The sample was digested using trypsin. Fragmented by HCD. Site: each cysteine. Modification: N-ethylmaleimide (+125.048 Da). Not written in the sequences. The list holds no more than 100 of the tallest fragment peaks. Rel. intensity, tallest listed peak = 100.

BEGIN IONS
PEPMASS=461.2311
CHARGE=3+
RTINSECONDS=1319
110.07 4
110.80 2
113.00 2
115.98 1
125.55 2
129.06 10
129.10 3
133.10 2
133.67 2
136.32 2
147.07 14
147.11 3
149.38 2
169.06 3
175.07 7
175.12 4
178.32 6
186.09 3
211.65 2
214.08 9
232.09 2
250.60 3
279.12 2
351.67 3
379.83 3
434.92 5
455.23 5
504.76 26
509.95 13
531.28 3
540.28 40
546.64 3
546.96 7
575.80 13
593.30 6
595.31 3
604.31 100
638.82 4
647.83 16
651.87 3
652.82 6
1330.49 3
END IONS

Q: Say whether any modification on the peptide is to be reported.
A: None to report.

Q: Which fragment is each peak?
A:
175.12: y_1
593.30: y_5
504.76: y_9²⁺
540.28: y_10²⁺
575.80: y_11²⁺
604.31: y_12²⁺
647.83: y_13²⁺
175.07: b_2
232.09: b_3
531.28: y_10-H2O²⁺
595.31: y_12-H2O²⁺
638.82: y_13-H2O²⁺
214.08: b_3-H2O
147.07: a_2
455.23: parent-H2O³⁺
129.06: int(GA)

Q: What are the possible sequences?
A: SSGAASATRPSFSR
Conf.: 99%

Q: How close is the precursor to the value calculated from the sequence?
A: The expected m/z is 461.2321, making the error -2.3 ppm.

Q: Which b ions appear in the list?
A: b2 and b3.

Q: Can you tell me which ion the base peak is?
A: The identity of the m/z 604.31 peak is y_12²⁺: the last 12 residues (GAASATRPSFSR), charge 2+.

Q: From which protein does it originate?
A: BY PROTMAP: gi|472584522|gb|EMS22108.1| thiamin pyrophosphokinase-related protein [Rhodosporidium toruloides NP11] gi|647399371|emb|CDR43997.1| RHTO0S08e09120g1_1 [Rhodosporidium toruloides] (FGENESH: predicted gene_5.620, A0A0K3CBT5, Rhodotorula toruloides), residues 139 to 152; number of other genes with the same peptide: 1.